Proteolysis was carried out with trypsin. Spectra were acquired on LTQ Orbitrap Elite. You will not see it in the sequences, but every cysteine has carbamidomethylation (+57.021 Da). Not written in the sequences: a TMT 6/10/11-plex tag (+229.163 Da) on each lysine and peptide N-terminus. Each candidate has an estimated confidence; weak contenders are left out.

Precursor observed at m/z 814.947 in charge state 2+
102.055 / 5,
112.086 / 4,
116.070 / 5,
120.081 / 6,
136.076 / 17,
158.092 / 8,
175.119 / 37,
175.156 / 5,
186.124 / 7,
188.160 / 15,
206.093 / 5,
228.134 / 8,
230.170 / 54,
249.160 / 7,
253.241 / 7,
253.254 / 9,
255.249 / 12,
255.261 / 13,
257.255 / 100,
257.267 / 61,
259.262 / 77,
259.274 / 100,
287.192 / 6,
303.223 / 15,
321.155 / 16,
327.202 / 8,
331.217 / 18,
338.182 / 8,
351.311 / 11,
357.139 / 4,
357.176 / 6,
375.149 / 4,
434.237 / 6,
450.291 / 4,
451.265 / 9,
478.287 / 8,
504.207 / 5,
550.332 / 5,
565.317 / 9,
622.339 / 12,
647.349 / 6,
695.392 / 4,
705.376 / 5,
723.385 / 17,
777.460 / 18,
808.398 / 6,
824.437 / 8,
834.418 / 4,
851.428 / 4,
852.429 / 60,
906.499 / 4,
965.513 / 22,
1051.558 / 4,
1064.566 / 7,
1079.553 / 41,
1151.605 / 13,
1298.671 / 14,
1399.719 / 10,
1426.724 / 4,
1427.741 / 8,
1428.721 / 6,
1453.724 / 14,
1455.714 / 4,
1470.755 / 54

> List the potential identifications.
TFSGTELNVLYR, probability 0.99

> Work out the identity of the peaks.
102.055 [imm E] | 112.086 [imm R-NH3] | 120.081 [imm F] | 136.076 [imm Y] | 158.092 [y1-NH3] | 175.119 [y1] | 230.170 [cleaved tag] | 303.223 [a1] | 321.155 [y2-NH3] | 327.202 [int LNV] | 331.217 [b1] | 338.182 [y2] | 357.176 [int ELN] | 375.149 [int SGTE] | 434.237 [y3-NH3] | 450.291 [a2] | 451.265 [y3] | 478.287 [b2] | 550.332 [y4] | 565.317 [b3] | 622.339 [b4] | 647.349 [y5-NH3] | 695.392 [a5] | 705.376 [b5-H2O] | 723.385 [b5] | 777.460 [y6] | 824.437 [a6] | 834.418 [b6-H2O] | 852.429 [b6] | 906.499 [y7] | 965.513 [b7] | 1051.558 [a8] | 1064.566 [y9] | 1079.553 [b8] | 1151.605 [y10] | 1298.671 [y11]

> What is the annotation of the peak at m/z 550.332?
The peak at m/z 550.332 belongs to y4, i.e. the last 4 residues (VLYR), charge 1+.